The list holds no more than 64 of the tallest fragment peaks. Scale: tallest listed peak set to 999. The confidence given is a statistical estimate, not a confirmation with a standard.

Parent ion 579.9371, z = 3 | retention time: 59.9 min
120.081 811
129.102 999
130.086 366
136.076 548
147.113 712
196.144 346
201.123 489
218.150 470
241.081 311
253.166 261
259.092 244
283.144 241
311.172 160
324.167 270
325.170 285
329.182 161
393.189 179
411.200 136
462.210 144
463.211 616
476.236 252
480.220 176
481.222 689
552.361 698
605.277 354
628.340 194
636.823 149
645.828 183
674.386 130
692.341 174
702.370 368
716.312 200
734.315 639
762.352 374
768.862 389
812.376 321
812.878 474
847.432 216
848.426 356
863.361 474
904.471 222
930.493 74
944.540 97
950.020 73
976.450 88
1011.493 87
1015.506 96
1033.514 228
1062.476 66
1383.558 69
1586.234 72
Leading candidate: NSFREQLEEEEEAK
Posterior probability: 0.99
Modified residues: none | Elemental formula: C72H112N20O30 | Monoisotopic mass: 1736.7853 Da | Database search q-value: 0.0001 | Protein match: Myosin-9 (MYH9, P35579) | Location: 1339-1352 | Species: Homo sapiens | Observed mass: 1736.789 Da | Order not fixed by the main ion series: F3-Q6
Ions assigned: 129.102 = y1-H2O | 120.081 = imm F | 147.113 = y1 | 734.315 = y6 | 201.123 = y2-NH3 | 863.361 = y7 | 812.878 = y13++ M+1 | 218.150 = y2 | 768.862 = y12++ | 762.352 = b6 | 130.086 = y1-NH3 | 605.277 = y5 | 812.376 = y13++ | 476.236 = y4 | 716.312 = y6-H2O | 329.182 = y3-H2O | 976.450 = y8

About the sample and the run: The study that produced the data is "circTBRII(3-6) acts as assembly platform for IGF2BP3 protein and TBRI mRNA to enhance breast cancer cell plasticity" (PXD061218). The sample comes from Homo sapiens. Sample details: strain: MDA-MB-231; material: cell lysate; extract: RNA pull-down with biotinylated antisense probe, on-bead tryptic digest. Digestion: trypsin. Instrument = Orbitrap Exploris 480; fragmentation = HCD.